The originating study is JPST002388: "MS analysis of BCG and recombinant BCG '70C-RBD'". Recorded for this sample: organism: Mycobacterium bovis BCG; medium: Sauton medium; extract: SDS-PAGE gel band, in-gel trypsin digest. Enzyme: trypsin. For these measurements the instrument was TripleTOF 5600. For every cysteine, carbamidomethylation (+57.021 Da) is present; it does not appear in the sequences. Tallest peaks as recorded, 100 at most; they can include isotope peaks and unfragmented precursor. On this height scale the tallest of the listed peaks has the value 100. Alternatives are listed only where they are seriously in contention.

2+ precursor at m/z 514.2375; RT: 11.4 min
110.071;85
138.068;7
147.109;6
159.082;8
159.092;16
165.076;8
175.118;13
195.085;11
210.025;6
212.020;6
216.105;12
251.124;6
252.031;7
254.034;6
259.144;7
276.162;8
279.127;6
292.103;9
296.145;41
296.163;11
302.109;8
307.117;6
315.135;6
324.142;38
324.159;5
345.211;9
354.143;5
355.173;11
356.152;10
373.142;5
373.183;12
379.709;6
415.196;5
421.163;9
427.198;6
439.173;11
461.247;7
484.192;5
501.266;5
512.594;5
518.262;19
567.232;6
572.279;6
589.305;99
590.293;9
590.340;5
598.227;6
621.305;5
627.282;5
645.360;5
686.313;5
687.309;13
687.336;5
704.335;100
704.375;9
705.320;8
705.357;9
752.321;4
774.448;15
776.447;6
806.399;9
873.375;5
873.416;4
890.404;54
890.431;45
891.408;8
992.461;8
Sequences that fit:
1. HWN(+0.98)AGANTR - high, 99%
Formula: C43H62N16O14; Calculated monoisotopic mass: 1026.4631 Da; Precursor error: -2.6 ppm; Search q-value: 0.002
Labelled peaks: 175.118 [y1], 276.162 [y2], 461.247 [y4], 518.262 [y5], 589.305 [y6], 704.335 [y7], 890.404 [y8], 324.142 [b2], 439.173 [b3], 567.232 [b5], 752.321 [b7], 427.198 [b8++], 259.144 [y2-NH3], 373.183 [y3-NH3], 251.124 [y5-NH3++], 572.279 [y6-NH3], 686.313 [y7-H2O], 687.309 [y7-NH3], 873.375 [y8-NH3], 421.163 [b3-H2O], 296.145 [a2], 302.109 [internal WN(+0.98)], 315.135 [internal N(+0.98)AGA], 110.071 [Imm-H], 159.092 [Imm-W], 891.408 [y8 isotope]